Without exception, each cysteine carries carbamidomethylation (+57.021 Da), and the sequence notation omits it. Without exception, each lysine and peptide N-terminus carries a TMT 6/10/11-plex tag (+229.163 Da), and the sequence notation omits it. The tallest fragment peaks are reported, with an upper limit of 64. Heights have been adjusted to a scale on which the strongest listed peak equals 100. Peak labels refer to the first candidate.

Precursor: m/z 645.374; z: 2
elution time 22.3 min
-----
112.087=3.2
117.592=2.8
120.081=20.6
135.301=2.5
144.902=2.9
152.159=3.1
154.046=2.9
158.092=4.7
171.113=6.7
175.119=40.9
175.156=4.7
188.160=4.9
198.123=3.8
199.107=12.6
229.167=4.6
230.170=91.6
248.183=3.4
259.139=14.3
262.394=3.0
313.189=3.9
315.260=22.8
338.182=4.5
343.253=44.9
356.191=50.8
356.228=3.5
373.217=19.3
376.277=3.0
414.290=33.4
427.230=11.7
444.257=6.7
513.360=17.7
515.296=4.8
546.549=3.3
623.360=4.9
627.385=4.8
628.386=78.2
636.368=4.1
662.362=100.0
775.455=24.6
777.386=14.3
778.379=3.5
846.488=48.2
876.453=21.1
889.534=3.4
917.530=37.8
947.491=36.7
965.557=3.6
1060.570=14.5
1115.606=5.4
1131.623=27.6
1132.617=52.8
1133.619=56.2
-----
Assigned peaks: R-NH3 immonium (112.087), F immonium (120.081), y1-NH3 (158.092), internal AV (171.113), y1 (175.119), internal PT (199.107), tag ion (230.170), y2-NH3 (259.139), a1 (315.260), b1 (343.253), y3-NH3 (356.191), y3 (373.217), b2 (414.290), y4-NH3 (427.230), y4 (444.257), b3 (513.360), y5 (515.296), b4 (628.386), precursor-H2O^2 (636.368), y6 (662.362), b5 (775.455), y7 (777.386), b6 (846.488), y8 (876.453), a7 (889.534), b7 (917.530), y9 (947.491)
Best hit: LAVDFAAPTR
ID confidence: 0.99
Theoretical neutral mass: 1288.7342 Da
Intensity explained: 77%
Bonds covered: 8 of 9
Precursor neutral mass: 1288.733 Da
Residues whose order the peaks leave open: P8-T9

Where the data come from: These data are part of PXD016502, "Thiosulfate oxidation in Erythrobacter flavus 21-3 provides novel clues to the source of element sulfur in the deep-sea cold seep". Organism: Qipengyuania flava. Sample conditions: strain: 21-3; genome: CP032228; material: cells; genotype: wild type; medium: 2216E marine broth in artificial seawater. The digestion used trypsin. Spectra from Q Exactive Plus, fragmentation method HCD.